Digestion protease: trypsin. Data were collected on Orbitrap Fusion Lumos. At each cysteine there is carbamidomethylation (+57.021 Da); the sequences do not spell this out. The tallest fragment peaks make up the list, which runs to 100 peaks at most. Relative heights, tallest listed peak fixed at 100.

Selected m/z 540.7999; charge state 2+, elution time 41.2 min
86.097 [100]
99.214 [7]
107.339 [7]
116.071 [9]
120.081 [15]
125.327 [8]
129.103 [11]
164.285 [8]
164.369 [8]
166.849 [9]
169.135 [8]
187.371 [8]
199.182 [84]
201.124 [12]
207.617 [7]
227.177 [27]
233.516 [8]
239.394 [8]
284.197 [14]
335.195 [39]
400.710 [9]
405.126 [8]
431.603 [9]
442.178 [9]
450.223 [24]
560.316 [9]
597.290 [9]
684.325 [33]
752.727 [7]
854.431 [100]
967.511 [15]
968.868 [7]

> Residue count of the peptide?
It has 10 residues.

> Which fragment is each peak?
immonium L/I	86.097
immonium F	120.081
y1-H2O	129.103
a2	199.182
int IS	201.124
b2	227.177
b3	284.197
y3	335.195
y4	450.223
y5	597.290
y6	684.325
y8	854.431
y9	967.511

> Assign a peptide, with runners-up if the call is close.
IIGISFDTSK, very strong

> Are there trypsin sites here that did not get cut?
It has none.

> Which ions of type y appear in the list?
y3, y4, y5, y6, y8 and y9.

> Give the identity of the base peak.
The peak at m/z 86.097 belongs to immonium L/I, i.e. the immonium ion of leucine or isoleucine.

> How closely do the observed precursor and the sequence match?
theoretical_mz=540.8004; error=-1.0 ppm.